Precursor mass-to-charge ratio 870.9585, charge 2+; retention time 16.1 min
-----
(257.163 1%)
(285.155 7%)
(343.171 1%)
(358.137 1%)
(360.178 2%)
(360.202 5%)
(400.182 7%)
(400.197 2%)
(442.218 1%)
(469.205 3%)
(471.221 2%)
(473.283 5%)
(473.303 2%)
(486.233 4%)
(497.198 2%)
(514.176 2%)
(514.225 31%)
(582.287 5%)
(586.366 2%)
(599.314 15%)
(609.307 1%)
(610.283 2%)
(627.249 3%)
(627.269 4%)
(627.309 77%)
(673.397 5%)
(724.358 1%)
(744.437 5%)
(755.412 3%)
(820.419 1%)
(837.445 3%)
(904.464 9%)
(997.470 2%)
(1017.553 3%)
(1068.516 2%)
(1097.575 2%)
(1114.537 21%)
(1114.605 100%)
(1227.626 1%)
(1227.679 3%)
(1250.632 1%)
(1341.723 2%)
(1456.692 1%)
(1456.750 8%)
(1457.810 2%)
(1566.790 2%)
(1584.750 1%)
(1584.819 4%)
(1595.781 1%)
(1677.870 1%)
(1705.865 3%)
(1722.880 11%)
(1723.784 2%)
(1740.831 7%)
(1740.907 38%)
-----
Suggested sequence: (+57.02)-VQDNIPIC(+57.02)ASIIGQR [0.80]; or other [0.20]
Labelled peaks: 1114.605 [y10], 627.309 [b5], 1740.907 [precursor], 514.225 [b4], 599.314 [a5], 904.464 [y8], 1456.750 [y13], 400.182 [b3], 285.155 [b2], 360.202 [y3], 473.283 [y4], 673.397 [y6], 744.437 [y7], 486.233 [a4], 1584.819 [y14], 1227.679 [y11], 1017.553 [y9], 837.445 [b7], 610.283 [b5-NH3], 1341.723 [y12], 497.198 [b4-NH3], 997.470 [b8], 1097.575 [y10-NH3], 586.366 [y5], 471.221 [internal QDNI], 1566.790 [b14], 1068.516 [b9], 257.163 [a2], 724.358 [b6], 609.307 [b5-H2O], 358.137 [internal QDN], 820.419 [b7-NH3], 1250.632 [b11-H2O], 343.171 [y3-NH3]

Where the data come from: This sample is of Oryza sativa origin. The study seeks protein interactors of DNR1, a rice factor regulating nitrogen use efficiency. DNR1-Flag was immunoprecipitated from transgenic rice lines and co-purified proteins were identified by mass spectrometry. Experimental condition: strain: Zhonghua 11; genotype: pAct::DNR1-Flag transgenic; treatment: anti-Flag co-immunoprecipitation of DNR1-Flag; extract: anti-Flag immunoprecipitate, gel band. The peptides come from proteins digested with trypsin. For these measurements the instrument was autoflex and fragmentation was done by CID.